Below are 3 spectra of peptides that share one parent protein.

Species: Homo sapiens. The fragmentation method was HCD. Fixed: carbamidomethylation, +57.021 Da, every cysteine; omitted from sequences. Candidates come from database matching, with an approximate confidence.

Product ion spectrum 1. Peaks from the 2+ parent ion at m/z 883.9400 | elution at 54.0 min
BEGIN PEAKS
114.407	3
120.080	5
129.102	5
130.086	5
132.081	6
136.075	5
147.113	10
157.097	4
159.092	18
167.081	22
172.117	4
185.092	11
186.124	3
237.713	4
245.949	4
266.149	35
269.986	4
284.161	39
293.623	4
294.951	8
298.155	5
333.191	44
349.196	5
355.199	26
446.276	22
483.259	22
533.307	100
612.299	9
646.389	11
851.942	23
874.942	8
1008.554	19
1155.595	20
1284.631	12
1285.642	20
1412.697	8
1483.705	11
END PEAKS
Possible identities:
1. PSVAQEM(+15.99)NTFISLWK (confidence 99%)
Labelled peaks: 120.080 -> immonium F, 129.102 -> y_1-H2O, 130.086 -> y_1-NH3, 147.113 -> y_1, 157.097 -> a_2, 159.092 -> immonium W, 167.081 -> b_2-H2O, 185.092 -> b_2, 266.149 -> b_3-H2O, 284.161 -> b_3, 333.191 -> y_2, 355.199 -> b_4, 446.276 -> y_3, 483.259 -> b_5, 533.307 -> y_4, 612.299 -> b_6, 646.389 -> y_5, 851.942 -> prec-CH4SO(2+), 874.942 -> prec-H2O(2+), 1008.554 -> y_8, 1155.595 -> y_9, 1284.631 -> y_10, 1412.697 -> y_11, 1483.705 -> y_12

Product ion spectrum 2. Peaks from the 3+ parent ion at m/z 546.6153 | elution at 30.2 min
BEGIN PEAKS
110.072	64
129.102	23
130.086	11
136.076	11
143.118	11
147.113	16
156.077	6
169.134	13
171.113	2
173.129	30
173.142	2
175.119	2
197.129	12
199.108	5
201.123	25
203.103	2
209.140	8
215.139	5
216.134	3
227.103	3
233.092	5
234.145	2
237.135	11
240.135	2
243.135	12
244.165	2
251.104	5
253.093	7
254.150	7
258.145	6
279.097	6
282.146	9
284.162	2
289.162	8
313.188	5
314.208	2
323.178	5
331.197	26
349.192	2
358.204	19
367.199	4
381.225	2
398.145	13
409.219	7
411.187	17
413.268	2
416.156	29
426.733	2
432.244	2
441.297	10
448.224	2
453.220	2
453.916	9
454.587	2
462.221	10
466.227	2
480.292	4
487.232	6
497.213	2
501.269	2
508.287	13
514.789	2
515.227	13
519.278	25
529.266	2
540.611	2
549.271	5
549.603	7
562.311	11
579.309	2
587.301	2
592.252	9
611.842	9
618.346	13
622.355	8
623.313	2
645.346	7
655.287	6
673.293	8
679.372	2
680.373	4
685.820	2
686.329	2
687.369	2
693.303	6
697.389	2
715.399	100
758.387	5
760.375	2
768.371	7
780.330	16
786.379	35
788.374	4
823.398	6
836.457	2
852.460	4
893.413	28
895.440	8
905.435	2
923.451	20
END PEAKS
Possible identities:
1. YDHVSALHPVSTPSK (confidence 99%)
Labelled peaks: 110.072 -> immonium H, 129.102 -> y_1-H2O, 130.086 -> y_1-NH3, 136.076 -> immonium Y, 147.113 -> y_1, 169.134 -> int(PV-CO), 171.113 -> int(TP-CO), 197.129 -> int(PV), 199.108 -> int(TP), 209.140 -> int(HV-CO), 216.134 -> y_2-H2O, 234.145 -> y_2, 237.135 -> int(HV), 240.135 -> int(VSA-H2O), 251.104 -> a_2, 253.093 -> int(DH), 258.145 -> int(VSA), 279.097 -> b_2, 284.162 -> int(PVS), 313.188 -> y_3-H2O, 331.197 -> y_3, 358.204 -> y_7(2+), 398.145 -> b_3-H2O, 409.219 -> int(SALH), 416.156 -> b_3, 426.733 -> y_8(2+), 432.244 -> y_4, 453.220 -> b_8-H2O(2+), 453.916 -> y_13(3+), 462.221 -> b_8(2+), 487.232 -> a_4, 497.213 -> b_4-H2O, 501.269 -> y_5-H2O, 515.227 -> b_4, 519.278 -> y_5, 540.611 -> prec-H2O(3+), 562.311 -> y_11(2+), 611.842 -> y_12(2+), 618.346 -> y_6, 655.287 -> b_6-H2O, 673.293 -> b_6, 680.373 -> y_13(2+), 697.389 -> y_7-H2O, 715.399 -> y_7, 758.387 -> a_7, 768.371 -> b_7-H2O, 786.379 -> b_7, 852.460 -> y_8, 905.435 -> b_8-H2O

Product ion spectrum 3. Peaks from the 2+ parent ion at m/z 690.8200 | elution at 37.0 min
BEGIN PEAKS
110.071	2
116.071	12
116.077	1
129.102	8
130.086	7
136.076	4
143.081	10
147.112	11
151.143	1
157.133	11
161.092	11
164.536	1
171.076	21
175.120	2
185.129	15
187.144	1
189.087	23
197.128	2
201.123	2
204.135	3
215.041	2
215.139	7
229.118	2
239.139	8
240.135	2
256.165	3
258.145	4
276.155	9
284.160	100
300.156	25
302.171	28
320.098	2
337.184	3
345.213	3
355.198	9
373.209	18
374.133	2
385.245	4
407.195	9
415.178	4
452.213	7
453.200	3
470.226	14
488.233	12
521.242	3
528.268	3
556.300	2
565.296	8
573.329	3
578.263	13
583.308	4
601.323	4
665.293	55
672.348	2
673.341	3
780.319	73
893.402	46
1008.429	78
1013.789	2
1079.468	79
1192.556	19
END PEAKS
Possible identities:
1. STLADLDSGNMEK (confidence 99%)
Labelled peaks: 129.102 -> y_1-H2O, 130.086 -> y_1-NH3, 147.112 -> y_1, 157.133 -> int(LA-CO), 161.092 -> a_2, 171.076 -> b_2-H2O, 185.129 -> int(LA), 187.144 -> int(TL-CO), 189.087 -> b_2, 197.128 -> int(TL-H2O), 201.123 -> int(DL-CO), 215.139 -> int(TL), 229.118 -> int(DL), 258.145 -> y_2-H2O, 276.155 -> y_2, 284.160 -> b_3-H2O, 300.156 -> int(LAD), 302.171 -> b_3, 345.213 -> a_4, 355.198 -> b_4-H2O, 373.209 -> b_4, 374.133 -> int(DSGN), 407.195 -> y_3, 470.226 -> b_5-H2O, 488.233 -> b_5, 521.242 -> y_4, 578.263 -> y_5, 583.308 -> b_6-H2O, 601.323 -> b_6, 665.293 -> y_6, 780.319 -> y_7, 893.402 -> y_8, 1008.429 -> y_9, 1079.468 -> y_10, 1192.556 -> y_11

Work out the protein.
Dynein axonemal intermediate chain 7 (DNAI7, Q6TDU7).

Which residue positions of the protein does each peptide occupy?
PSVAQEMNTFISLWK (107-121), STLADLDSGNMEK (192-204), YDHVSALHPVSTPSK (257-271).

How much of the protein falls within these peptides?
43 of 716 residues covered (6%).